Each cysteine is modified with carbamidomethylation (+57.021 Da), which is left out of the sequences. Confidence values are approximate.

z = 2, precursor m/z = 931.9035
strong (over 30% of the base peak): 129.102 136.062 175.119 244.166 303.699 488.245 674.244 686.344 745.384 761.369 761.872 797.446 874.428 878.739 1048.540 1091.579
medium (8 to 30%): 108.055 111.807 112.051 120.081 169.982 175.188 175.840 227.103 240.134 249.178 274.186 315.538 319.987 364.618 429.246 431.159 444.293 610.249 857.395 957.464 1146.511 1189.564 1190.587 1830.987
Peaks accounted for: no assignments
Proposed sequence: no reliable match
Measured neutral mass: 1861.792 Da

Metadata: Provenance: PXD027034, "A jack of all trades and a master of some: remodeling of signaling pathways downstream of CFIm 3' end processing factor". organism=Homo sapiens. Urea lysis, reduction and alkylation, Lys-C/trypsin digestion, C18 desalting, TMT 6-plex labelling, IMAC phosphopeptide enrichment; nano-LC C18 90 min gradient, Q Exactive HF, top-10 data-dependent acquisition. Recorded for this sample: material: cultured cells (cell line). Instrument used: Q Exactive HF.